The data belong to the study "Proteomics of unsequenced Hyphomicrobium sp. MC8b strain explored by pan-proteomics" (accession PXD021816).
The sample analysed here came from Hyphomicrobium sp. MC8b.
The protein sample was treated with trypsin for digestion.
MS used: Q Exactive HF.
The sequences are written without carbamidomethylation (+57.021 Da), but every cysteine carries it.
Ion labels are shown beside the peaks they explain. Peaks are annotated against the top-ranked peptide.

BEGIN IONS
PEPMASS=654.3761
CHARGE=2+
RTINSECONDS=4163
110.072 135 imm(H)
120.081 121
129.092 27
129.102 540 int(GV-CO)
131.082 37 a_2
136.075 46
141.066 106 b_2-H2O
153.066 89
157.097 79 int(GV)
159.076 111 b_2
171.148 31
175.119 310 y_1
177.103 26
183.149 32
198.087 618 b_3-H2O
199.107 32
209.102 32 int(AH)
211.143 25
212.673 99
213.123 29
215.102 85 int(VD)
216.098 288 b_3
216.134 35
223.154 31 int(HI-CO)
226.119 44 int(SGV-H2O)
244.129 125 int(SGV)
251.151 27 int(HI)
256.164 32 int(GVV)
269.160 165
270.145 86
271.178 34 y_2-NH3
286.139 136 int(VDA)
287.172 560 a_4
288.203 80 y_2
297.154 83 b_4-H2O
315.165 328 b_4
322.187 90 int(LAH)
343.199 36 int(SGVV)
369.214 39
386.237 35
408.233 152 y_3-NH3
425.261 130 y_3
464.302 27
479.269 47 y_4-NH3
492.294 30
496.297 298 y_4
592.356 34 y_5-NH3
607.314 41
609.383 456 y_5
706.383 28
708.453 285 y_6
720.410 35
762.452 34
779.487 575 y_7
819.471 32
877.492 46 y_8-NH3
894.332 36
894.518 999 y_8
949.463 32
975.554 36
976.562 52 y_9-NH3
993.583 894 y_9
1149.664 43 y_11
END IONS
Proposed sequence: ASGVVDAVLAHIR, 99%
Chemical formula: C57H98N18O17; Precursor error: +1.5 ppm; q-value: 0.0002; From protein: Histone family protein DNA-binding protein (HYPDE_28758, N0BA69); Position in protein: 21-33; Stretches of unproven order: A1-S2